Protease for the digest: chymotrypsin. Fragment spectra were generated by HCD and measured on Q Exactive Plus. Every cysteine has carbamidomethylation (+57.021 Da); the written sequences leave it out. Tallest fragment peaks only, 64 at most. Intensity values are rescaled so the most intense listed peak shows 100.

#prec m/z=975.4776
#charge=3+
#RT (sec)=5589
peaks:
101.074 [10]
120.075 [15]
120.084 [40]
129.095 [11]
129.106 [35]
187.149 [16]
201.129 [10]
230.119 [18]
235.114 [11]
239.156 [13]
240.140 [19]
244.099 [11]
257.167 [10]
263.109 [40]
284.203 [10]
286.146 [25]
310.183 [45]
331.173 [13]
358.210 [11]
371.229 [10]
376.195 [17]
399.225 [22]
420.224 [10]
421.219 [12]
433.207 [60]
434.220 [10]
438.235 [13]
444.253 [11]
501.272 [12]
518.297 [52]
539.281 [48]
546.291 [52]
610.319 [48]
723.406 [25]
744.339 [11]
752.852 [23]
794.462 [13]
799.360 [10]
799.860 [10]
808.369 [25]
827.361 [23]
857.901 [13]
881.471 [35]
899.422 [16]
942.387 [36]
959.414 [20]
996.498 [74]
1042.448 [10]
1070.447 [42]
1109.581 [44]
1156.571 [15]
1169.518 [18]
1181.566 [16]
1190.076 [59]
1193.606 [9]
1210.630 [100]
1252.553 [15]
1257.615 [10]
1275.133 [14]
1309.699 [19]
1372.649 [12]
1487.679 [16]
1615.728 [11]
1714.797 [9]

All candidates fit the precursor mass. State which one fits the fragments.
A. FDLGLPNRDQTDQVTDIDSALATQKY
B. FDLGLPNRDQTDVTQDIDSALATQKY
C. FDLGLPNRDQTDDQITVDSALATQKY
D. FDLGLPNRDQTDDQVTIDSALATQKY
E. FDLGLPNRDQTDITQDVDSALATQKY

(D)

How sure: 99%
Ion assignments: {"y3+": 438.235, "y4+": 539.281, "y5+": 610.319, "y6+": 723.406, "y8+": 881.471, "y9+": 996.498, "y10+": 1109.581, "y11+": 1210.630, "y12+": 1309.699, "y21++": 1190.076, "y23++": 1275.133, "b4+": 433.207, "b5+": 546.291, "b10+": 1156.571, "b11+": 1257.615, "b12+": 1372.649, "b13+": 1487.679, "b13++": 744.339, "b14+": 1615.728, "b14++": 808.369, "b15+": 1714.797, "b15++": 857.901, "y3-H2O+": 420.224, "y11-NH3+": 1193.606, "y21-NH3++": 1181.566, "b14-H2O++": 799.360, "b14-NH3++": 799.860, "b16-H2O++": 899.422, "a5+": 518.297, "internal TQK": 358.210, "internal DLGL": 399.225}